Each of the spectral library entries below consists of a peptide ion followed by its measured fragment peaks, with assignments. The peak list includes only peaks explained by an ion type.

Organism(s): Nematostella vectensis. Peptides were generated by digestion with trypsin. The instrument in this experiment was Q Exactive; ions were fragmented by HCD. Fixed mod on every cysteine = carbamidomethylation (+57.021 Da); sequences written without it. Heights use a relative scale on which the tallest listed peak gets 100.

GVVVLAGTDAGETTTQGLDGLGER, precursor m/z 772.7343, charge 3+
171.114 11 internal-GL
175.120 30 y1
185.166 17 internal-VL-CO
199.145 12 internal-VV
203.104 17 internal-TT
212.104 29 internal-TQ-H2O
213.160 14 internal-VL
217.083 11 internal-TD
228.135 16 internal-GLG
230.115 13 internal-TQ
242.151 12 internal-LAG
256.167 100 b3
284.198 10 internal-VLA
327.241 14 a4
341.220 11 internal-VLAG
345.142 10 internal-AGTD
355.236 48 b4
361.185 43 y3
468.320 23 b5
531.290 57 y5
539.359 25 b6
646.318 48 y6
759.402 20 y7
816.426 90 y8
927.459 20 y9-NH3
944.484 32 y9
1045.529 31 y10
1146.581 24 y11
1247.630 24 y12
1433.696 12 y14
Estimated confidence: very strong

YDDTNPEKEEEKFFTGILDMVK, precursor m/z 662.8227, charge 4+
246.182 29 y2
251.104 100 a2
279.099 72 b2
314.100 15 internal-DDT-H2O
332.110 22 internal-DDT
355.201 19 internal-PEK
360.160 15 internal-LDM
377.224 49 y3
394.125 21 b3
492.249 35 y4
605.336 66 y5
609.217 14 b5
680.684 18 y17+++
718.423 13 y6
742.331 15 internal-PEKEEE
775.442 82 y7
790.729 27 y20+++
829.069 51 y21+++
876.490 92 y8
907.471 18 y15++
1020.533 36 y17++
1023.562 50 y9
1170.633 43 y10
Estimated confidence: very strong

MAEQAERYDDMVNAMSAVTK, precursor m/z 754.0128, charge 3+
171.114 10 internal-AV
175.091 67 a2
186.088 9 internal-NA
201.088 8 internal-AE
201.124 8 y4-NH3++
203.086 54 b2
214.119 10 internal-VN
230.151 7 y2-H2O
240.099 12 internal-EQ-H2O
248.162 39 y2
258.109 9 internal-EQ
329.146 8 internal-AEQ
332.129 20 b3
347.230 18 y3
418.269 14 y4
505.300 31 y5
531.227 7 b5
605.249 47 b10++
636.341 47 y6
670.769 8 b11++
707.381 35 y7
804.395 8 y8-NH3
821.422 100 y8
865.404 9 y15++
878.371 8 b15++
900.921 15 y16++
920.493 25 y9
956.432 9 y17-NH3++
964.955 12 y17++
965.449 18 y17++ iso1
1020.961 7 y18-NH3++
1029.476 26 y18++
1064.992 21 y19++
1094.464 10 b9
1209.488 60 b10
1340.526 43 b11
1439.601 9 b12
Estimated confidence: very strong